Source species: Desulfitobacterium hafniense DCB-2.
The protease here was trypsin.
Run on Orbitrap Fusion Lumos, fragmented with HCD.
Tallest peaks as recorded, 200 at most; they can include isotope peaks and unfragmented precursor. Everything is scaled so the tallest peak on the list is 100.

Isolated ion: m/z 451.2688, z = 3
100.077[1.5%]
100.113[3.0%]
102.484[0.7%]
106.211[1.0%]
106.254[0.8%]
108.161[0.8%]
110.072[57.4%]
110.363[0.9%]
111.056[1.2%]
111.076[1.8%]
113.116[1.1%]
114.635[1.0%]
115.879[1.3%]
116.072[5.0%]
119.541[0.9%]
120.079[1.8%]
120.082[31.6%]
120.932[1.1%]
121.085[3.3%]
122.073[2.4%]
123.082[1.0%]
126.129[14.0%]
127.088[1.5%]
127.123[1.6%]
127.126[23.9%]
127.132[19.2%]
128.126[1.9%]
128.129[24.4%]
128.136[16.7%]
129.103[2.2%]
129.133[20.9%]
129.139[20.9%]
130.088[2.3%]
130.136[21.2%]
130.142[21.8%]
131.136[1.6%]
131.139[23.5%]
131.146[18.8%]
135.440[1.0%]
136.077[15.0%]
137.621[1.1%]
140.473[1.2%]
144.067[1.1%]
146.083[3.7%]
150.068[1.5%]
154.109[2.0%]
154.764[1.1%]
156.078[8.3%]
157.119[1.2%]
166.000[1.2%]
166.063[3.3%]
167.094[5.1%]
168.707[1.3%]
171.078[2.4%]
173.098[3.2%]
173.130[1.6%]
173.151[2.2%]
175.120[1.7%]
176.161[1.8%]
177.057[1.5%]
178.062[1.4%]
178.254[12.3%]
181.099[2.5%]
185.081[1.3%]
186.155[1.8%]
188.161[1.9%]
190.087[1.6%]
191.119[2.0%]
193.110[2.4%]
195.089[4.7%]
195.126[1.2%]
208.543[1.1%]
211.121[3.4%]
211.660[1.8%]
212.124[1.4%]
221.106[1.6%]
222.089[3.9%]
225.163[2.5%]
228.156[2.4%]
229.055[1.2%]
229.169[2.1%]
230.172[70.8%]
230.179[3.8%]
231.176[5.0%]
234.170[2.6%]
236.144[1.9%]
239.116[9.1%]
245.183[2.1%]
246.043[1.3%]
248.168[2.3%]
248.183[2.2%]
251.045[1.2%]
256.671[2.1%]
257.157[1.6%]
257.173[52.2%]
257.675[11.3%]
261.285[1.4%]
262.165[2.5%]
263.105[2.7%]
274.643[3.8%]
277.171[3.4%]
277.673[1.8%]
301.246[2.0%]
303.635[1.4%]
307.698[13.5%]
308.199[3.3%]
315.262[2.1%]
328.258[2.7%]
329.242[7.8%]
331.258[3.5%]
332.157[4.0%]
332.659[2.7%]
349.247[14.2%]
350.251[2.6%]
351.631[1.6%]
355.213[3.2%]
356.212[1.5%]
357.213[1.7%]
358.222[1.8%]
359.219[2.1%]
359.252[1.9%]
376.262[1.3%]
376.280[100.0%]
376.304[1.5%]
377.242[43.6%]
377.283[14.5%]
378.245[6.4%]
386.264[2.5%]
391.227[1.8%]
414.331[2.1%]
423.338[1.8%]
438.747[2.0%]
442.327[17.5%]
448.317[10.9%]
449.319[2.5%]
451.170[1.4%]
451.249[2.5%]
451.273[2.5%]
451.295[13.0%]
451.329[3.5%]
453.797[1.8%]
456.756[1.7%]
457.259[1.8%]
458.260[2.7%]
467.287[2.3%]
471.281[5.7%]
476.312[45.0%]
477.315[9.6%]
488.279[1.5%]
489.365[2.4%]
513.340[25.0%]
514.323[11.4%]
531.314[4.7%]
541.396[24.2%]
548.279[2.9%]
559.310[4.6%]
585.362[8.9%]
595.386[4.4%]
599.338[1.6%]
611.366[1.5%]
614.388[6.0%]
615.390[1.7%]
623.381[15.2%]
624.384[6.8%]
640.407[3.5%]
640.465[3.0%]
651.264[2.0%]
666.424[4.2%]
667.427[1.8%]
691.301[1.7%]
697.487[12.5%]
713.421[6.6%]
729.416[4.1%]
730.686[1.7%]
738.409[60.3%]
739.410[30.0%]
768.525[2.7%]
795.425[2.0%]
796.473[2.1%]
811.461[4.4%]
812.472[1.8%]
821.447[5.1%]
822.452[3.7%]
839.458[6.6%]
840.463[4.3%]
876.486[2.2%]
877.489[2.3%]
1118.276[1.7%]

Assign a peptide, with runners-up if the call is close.
[TMT6plex]-FVFDTHK[TMT6plex] - 0.98

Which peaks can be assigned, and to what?
110.072,immonium H
111.076,immonium H iso1
120.082,immonium F
121.085,immonium F iso1
126.129,reporter
127.123,reporter
127.126,reporter
127.132,reporter
128.126,reporter
128.129,reporter
128.136,reporter
129.133,reporter
129.139,reporter
130.136,reporter
130.142,reporter
131.136,reporter
131.139,reporter
131.146,reporter
211.121,TH-CO internal
221.106,TH-H2O internal
230.172,tag ion
231.176,tag ion iso1
239.116,TH internal
257.173,y2 2+
257.675,y2 2+ iso1
263.105,FD internal
307.698,y3 2+
308.199,y3 2+ iso1
349.247,a1
350.251,a1 iso1
359.252,y1-NH3
376.280,y1
377.242,b1
377.283,y1 iso1
378.245,b1 iso1
438.747,y5 2+
448.317,a2
449.319,a2 iso1
476.312,b2
477.315,b2 iso1
488.279,y6 2+
513.340,y2
595.386,a3
614.388,y3
615.390,y3 iso1
623.381,b3
624.384,b3 iso1
729.416,y4
738.409,b4
739.410,b4 iso1
811.461,a5
821.447,b5-H2O
822.452,b5-H2O iso1
839.458,b5
840.463,b5 iso1
876.486,y5
877.489,y5 iso1

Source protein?
Anti-sigma factor antagonist (Dhaf_4431, B8FVN4), residues 43 to 49.

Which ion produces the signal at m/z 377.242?
m/z 377.242 corresponds to b1, i.e. the first residue (F), charge 1+.